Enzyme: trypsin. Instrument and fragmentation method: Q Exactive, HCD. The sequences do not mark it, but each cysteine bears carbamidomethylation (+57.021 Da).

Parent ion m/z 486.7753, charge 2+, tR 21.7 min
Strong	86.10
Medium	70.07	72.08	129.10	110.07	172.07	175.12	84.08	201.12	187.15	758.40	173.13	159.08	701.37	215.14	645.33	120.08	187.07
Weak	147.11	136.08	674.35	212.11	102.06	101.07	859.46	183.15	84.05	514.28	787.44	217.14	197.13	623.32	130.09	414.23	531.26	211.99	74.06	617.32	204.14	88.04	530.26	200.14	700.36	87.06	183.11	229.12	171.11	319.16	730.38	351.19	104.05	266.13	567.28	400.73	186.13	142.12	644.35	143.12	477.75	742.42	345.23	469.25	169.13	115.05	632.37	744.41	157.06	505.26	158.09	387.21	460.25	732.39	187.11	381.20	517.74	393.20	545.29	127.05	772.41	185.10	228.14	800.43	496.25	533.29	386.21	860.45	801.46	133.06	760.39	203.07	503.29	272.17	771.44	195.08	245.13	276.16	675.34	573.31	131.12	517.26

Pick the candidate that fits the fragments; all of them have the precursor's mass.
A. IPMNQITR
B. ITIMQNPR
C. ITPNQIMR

B fits best.

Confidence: high, 98%
Peaks accounted for: [(70.07, "immonium P"), (74.06, "immonium T"), (84.05, "immonium Q-NH3"), (86.10, "immonium L/I"), (87.06, "immonium N"), (101.07, "immonium Q"), (104.05, "immonium M"), (158.09, "y1-NH3"), (175.12, "y1"), (187.15, "a2"), (197.13, "b2-H2O"), (215.14, "b2"), (272.17, "y2"), (514.28, "y4"), (645.33, "y5"), (701.37, "b6"), (758.40, "y6"), (859.46, "y7")]